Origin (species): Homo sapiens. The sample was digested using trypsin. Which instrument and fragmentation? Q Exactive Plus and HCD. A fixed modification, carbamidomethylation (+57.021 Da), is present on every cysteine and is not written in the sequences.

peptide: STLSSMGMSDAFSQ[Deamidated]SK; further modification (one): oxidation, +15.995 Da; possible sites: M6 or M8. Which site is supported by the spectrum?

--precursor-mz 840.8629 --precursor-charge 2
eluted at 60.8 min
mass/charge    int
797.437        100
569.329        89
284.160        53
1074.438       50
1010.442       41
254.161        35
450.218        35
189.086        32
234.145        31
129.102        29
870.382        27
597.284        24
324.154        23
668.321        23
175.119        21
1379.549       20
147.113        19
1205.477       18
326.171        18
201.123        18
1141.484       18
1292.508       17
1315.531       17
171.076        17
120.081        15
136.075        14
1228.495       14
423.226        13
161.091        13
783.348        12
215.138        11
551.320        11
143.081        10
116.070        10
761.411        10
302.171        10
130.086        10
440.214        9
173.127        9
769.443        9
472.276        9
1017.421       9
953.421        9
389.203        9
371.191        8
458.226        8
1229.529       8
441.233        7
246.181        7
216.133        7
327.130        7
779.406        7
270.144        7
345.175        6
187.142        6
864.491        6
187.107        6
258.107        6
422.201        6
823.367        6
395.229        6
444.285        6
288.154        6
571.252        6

Modification site M8, peptide STLSSMGM[Oxidation]SDAFSQ[Deamidated]SK. Localization to M8 is in line with y9 at 1017.421 and y10 at 1074.438; localization to M6 is not.

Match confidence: firm, 98%
Fragment annotation:
- 120.081: immonium F
- 129.102: y1-18
- 130.086: y1-17
- 147.113: y1
- 161.091: a2
- 171.076: b2-18
- 173.127: LS-28 internal
- 187.142: TL-28 internal
- 189.086: b2
- 201.123: LS internal
- 215.138: TL internal
- 216.133: y2-18
- 234.145: y2
- 270.144: LSS-18 internal
- 284.160: b3-18
- 288.154: LSS internal
- 302.171: b3
- 345.175: y3-18
- 371.191: b4-18
- 389.203: b4
- 450.218: y4
- 458.226: b5-18
- 597.284: y5
- 668.321: y6
- 783.348: y7
- 870.382: y8
- 953.421: y9-64
- 1010.442: y10-64
- 1017.421: y9
- 1074.438: y10
- 1141.484: y11-64
- 1205.477: y11
- 1292.508: y12
- 1379.549: y13